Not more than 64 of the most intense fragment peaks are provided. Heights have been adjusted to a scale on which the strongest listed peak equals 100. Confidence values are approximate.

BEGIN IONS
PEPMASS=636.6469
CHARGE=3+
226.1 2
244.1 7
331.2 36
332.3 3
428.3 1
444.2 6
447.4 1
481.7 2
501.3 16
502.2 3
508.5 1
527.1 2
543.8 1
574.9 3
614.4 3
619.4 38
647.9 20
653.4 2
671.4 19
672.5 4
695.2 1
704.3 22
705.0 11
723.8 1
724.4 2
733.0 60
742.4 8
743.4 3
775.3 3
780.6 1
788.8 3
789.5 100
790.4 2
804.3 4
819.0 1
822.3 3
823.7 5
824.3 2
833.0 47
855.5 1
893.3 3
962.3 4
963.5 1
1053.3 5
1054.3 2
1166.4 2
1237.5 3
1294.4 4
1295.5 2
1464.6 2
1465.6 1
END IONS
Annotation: 244.1 -> y2 +PK, 331.2 -> y3 +S, 444.2 -> y4 +I, 501.3 -> y5 +G, 614.4 -> y6 +L, 671.4 -> y7 +G, 742.4 -> y8 +A, 855.5 -> y9 +L, 822.3 -> b8, 893.3 -> b9 +A, 1053.3 -> b10 +C(cam), 1166.4 -> b11 +L, 1237.5 -> b12 +A, 619.4 -> b12^2+, 1294.4 -> b13 +G, 647.9 -> b13^2+, 704.3 -> b14^2+ +L, 1464.6 -> b15 +G, 733.0 -> b15^2+, 789.5 -> b16^2+ +I, 833.0 -> b17^2+ +S, 804.3 -> b8-H2O, 574.9 -> b11-H2O^2+, 502.2 -> y5 13C, 672.5 -> y7 13C, 743.4 -> y8 13C, 1054.3 -> b10 13C, 1295.5 -> b13 13C, 1465.6 -> b15 13C
Interpretation: TN(-nh3)GHQDSVAC(cam)LAGLGISPK (weak); TNGHQ(-nh3)DSVAC(cam)LAGLGISPK (very weak)
Localization is not certain.
Precursor neutral mass: 1906.919 Da

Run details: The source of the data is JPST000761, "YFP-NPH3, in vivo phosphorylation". The biological material was derived from Arabidopsis thaliana. Experimental condition: genotype: transgenic YFP-NPH3; extract: GFP-Trap immunoprecipitate. Proteins were proteolysed with trypsin. These spectra were measured on LTQ Orbitrap. MS2 resolution: low (0.5 m/z tolerance).